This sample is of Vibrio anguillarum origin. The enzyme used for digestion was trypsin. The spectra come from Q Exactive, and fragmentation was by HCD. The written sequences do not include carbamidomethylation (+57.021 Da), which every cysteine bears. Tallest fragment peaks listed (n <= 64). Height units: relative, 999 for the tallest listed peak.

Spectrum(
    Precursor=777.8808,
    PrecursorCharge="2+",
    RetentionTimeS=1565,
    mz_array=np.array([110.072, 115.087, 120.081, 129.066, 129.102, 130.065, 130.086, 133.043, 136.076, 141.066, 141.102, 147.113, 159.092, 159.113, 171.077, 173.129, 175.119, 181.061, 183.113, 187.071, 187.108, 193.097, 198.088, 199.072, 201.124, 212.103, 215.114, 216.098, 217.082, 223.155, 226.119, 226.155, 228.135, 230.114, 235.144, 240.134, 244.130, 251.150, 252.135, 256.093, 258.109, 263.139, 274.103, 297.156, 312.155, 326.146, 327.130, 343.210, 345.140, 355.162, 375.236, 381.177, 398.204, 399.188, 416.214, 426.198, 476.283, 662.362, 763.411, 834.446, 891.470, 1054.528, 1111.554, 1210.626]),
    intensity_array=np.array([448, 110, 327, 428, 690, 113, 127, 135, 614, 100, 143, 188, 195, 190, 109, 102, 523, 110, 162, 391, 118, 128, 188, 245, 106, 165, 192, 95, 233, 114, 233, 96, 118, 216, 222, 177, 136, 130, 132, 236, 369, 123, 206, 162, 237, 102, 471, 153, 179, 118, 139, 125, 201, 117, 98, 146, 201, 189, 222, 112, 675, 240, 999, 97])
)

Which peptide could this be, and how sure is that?
AGESVGYGATWTSLR
Chance of being right: 99%
Other contenders: nothing close

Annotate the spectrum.
175.12 -> y1, 375.24 -> y3, 476.28 -> y4, 662.36 -> y5, 763.41 -> y6, 834.45 -> y7, 891.47 -> y8, 1054.53 -> y9, 1111.55 -> y10, 1210.63 -> y11, 129.07 -> b2, 258.11 -> b3, 345.14 -> b4, 327.13 -> b4-18, 426.20 -> b5-18, 230.11 -> a3, 159.11 -> int(SV-28), 173.13 -> int(SL-28), 183.11 -> int(SL-18), 187.07 -> int(GE), 187.11 -> int(SV), 199.07 -> int(ES-18), 201.12 -> int(SL), 217.08 -> int(ES), 226.12 -> int(SVG-18), 244.13 -> int(SVG), 256.09 -> int(GES-18), 274.10 -> int(GES), 136.08 -> imm Y, 159.09 -> imm W

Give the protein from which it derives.
Alanine racemase (alr, A0AAW4AYC1), residues 262 to 276.

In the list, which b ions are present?
b2, b3 and b4.